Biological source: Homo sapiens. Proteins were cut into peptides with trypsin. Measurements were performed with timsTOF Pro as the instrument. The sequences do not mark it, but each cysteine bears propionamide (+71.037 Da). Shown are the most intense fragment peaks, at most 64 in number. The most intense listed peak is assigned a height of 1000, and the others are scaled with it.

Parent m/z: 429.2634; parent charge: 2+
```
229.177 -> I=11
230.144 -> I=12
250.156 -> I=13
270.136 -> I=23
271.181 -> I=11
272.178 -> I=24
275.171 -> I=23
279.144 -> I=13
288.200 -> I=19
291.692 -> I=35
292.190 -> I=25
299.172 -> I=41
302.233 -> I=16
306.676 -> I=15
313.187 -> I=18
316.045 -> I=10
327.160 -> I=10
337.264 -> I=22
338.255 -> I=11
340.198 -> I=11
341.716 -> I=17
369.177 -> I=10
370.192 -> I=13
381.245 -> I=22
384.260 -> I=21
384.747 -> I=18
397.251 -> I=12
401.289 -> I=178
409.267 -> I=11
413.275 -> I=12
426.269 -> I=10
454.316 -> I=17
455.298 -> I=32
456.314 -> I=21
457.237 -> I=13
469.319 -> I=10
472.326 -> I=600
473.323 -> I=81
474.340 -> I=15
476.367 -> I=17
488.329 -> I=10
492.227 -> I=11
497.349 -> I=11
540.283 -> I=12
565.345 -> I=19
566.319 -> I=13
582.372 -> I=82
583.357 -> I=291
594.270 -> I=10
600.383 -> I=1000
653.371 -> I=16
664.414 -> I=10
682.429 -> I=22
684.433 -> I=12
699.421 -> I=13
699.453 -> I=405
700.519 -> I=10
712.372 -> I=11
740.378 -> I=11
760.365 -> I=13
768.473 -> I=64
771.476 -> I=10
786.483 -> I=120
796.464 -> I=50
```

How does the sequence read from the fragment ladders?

From precursor m/z 429.2634 and charge 2+, the neutral mass comes to 856.512 Da.

y ions read from the C-terminal end; the starting point is water plus a proton (19.018):
y2 288.200: +269.182 = a gap that could be L/I + R
y3 401.289: +113.089 = L/I
y4 472.326: +71.037 = A
y5 600.383: +128.057 = Q
y6 699.453: +99.070 = V
y7 786.483: +87.030 = S
From the final y ion to the whole peptide (MH+): 71.04 = A

From these steps alone: ASVQAL[269.182 Da]. L = Leu or Ile.

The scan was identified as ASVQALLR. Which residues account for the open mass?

269.182: LR, 269.185 by calculation
Total: 856.513 Da calculated, 856.512 Da from the precursor.

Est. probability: 0.99
Ions assigned:
288.200,y2
401.289,y3
472.326,y4
600.383,y5
699.453,y6
786.483,y7
457.237,b5
271.181,y2-NH3
384.260,y3-NH3
454.316,y4-H2O
455.298,y4-NH3
583.357,y5-NH3
682.429,y6-NH3
341.716,y6-NH3^2
768.473,y7-H2O
384.747,y7-H2O^2
369.177,b4-NH3
299.172,int(VQA)
313.187,int(QAL)
426.269,int(QALL)